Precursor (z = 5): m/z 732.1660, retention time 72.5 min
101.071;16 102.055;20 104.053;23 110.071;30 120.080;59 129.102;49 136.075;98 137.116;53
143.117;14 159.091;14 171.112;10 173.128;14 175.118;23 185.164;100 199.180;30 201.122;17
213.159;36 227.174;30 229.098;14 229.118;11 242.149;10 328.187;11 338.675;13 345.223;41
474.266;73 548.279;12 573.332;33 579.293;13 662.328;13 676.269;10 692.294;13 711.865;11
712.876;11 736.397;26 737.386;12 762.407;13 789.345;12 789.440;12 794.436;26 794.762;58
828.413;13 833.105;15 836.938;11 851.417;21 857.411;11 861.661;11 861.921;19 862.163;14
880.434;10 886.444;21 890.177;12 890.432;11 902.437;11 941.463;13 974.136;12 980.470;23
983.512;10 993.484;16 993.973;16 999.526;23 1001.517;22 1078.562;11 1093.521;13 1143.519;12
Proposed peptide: VLDFEHFLPMLQTVAKNKDQGTYEDYVEGLR with an M+1 precursor
Confidence: 90%
Elemental formula: C165H251N41O51S | Monoisotopic mass: 3654.8028 Da | Share of listed intensity explained: 56% | Backbone bonds with an ion: 13 of 30 | Neutral mass: 3655.794 Da (M+1 peak) | Residues whose order the peaks leave open: V1-L2, F4-L8, P9-Q12, T13-V14, A15-T22, G29-L30
Peaks accounted for: y1 at 175.118, y3 at 345.223, y4 at 474.266, y5 at 573.332, y6 at 736.397, y7 at 851.417, y8 at 980.470, y9 at 1143.519, y17++ at 993.484, y19++ at 1093.521, b2 at 213.159, b3 at 328.187, b8 at 1001.517, b25+++ at 974.136, b8-H2O at 983.512, a2 at 185.164, int VA-CO at 143.117, int VA at 171.112, int TV-CO at 173.128, int TV at 201.122, int PM at 229.098, int LD at 229.118, int LQ at 242.149, imm Q at 101.071, imm E at 102.055, imm M at 104.053, imm H at 110.071, imm F at 120.080, imm Y at 136.075

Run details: The sample analysed here came from Homo sapiens. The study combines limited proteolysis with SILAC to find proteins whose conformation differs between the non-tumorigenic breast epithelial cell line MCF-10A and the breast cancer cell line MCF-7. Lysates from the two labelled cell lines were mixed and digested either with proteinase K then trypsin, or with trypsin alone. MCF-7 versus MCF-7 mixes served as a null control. Experimental condition: material: cell lysate; method: SILAC, Q Exactive; silac pair: MCF-10A vs MCF-7. Protease used: trypsin. The peptide ions were fragmented by HCD.